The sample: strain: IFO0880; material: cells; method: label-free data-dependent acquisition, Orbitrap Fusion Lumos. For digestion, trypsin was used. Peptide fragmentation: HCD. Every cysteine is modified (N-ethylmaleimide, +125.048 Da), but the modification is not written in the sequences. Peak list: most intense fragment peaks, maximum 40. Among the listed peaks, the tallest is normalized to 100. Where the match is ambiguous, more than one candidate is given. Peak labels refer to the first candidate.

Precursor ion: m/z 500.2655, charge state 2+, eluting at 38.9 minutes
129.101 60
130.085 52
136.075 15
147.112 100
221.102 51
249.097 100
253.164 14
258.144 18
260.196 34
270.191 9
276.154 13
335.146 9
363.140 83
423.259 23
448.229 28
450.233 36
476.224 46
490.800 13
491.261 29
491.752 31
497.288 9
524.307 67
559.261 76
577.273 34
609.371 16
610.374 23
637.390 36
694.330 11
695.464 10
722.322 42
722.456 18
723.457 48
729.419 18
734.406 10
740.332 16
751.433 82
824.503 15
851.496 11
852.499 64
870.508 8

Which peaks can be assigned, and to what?
y1 147.112
y2 260.196
y3 423.259
y4 524.307
y5 637.390
y6 751.433
b2 249.097
b3 363.140
b4 476.224
b5 577.273
b6 740.332
y1-H2O 129.101
y1-NH3 130.085
y6-NH3 734.406
b5-H2O 559.261
b6-H2O 722.322
a2 221.102
a3 335.146
a4 448.229
parent-H2O++ 491.261
parent-NH3++ 491.752
Y immonium 136.075

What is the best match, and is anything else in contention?
[Gln->pyro-Glu]-QHNLTYLK
Estimated confidence: firm